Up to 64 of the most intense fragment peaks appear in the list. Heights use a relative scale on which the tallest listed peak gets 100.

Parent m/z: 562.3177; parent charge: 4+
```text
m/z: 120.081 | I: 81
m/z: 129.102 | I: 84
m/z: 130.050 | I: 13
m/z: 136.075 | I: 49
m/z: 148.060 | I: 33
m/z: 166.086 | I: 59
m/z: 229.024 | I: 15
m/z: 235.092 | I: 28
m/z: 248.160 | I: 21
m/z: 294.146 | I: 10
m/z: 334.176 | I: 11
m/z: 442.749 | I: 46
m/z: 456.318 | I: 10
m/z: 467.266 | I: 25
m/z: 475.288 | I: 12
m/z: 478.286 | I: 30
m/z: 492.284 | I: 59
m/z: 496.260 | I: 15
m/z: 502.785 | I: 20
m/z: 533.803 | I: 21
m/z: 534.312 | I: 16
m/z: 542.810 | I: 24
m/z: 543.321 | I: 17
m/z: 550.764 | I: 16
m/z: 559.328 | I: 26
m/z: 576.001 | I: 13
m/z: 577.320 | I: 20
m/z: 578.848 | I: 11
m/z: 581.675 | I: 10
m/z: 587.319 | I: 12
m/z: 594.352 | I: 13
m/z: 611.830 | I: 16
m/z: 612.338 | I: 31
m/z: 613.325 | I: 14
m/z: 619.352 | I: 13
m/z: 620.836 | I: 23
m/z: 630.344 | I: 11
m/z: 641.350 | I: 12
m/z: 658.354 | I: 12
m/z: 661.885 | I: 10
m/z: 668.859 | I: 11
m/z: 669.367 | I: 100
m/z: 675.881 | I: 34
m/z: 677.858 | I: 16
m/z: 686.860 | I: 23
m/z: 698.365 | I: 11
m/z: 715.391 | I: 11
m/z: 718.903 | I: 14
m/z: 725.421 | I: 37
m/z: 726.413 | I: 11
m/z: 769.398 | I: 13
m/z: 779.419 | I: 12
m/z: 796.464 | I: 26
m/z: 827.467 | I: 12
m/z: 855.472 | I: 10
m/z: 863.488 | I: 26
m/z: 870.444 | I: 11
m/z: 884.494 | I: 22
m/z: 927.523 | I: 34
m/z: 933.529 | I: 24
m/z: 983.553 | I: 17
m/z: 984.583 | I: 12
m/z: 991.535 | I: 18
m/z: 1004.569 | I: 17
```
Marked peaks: y1 +F = 166.086, b4 = 456.318, b11++ = 578.848, b16++ = 863.488, b16+++ = 576.001, b17++ +Q = 927.523, b18++ +Q = 991.535, immonium F = 120.081
Peptide matches:
1) KTILKDATLTALDRGQQQVF: high, 90%
Error: -0.6 ppm
Bonds covered: 6 of 19
Source protein: Trifunctional enzyme subunit alpha, mitochondrial (HADHA, P40939)
Organism: Homo sapiens
Precursor neutral mass: 2245.242 Da
Residues the ladder does not order: K1-L4, K5-A11, L12-Q16
Apparently also in the isolation window: KDGRISVAGVTSSNVGYLAHAIHQVTK (5+), giving y2 = 248.160, y4 = 475.288, y7 = 796.464, b8 = 827.467, b9 = 884.494, y8 = 933.529

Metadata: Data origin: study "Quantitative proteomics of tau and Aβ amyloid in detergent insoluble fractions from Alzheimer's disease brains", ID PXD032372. This one is from Homo sapiens. Experimental condition: material: frontal cortex; clinical group: Alzheimer's disease. The peptides result from digestion with Lys-N. For these measurements the instrument was Orbitrap Eclipse and fragmentation was done by HCD.